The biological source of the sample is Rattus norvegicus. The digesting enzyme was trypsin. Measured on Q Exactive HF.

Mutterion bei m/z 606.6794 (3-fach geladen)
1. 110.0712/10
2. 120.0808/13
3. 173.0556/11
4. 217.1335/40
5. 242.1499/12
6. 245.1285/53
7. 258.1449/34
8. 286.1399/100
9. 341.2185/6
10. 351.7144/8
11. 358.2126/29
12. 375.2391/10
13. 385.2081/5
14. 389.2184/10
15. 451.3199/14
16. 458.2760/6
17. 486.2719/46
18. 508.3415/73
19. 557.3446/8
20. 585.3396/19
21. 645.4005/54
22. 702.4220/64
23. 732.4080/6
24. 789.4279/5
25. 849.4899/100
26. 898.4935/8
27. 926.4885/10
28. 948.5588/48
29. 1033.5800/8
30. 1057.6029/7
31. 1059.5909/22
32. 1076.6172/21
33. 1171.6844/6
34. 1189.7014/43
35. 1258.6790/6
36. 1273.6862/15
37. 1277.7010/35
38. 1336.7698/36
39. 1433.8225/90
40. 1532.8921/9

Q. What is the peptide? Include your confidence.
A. DGIVPFLQVFGHGK(tmtpro)
Assignment confidence: near certain, 99%
Other contenders: n/a

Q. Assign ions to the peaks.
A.
849.4899	y_5
286.1399	b_3
1433.8225	y_10
508.3415	y_2
702.4220	y_4
645.4005	y_3
245.1285	int(PF)
948.5588	y_6
486.2719	int(PFLQ)
1189.7014	y_8
217.1335	int(PF-CO)
1336.7698	y_9
258.1449	a_3
358.2126	int(PFL)
1059.5909	y_7-NH3
1076.6172	y_7
585.3396	int(PFLQV)
451.3199	y_1
120.0808	F immonium
242.1499	int(LQ)
173.0556	b_2
110.0712	H immonium
389.2184	int(FLQ)
1532.8921	y_11
351.7144	y_4²⁺
341.2185	int(LQV)
732.4080	int(PFLQVF)
385.2081	b_4

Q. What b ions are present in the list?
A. b2, b3 and b4.

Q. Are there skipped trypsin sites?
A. The peptide contains none.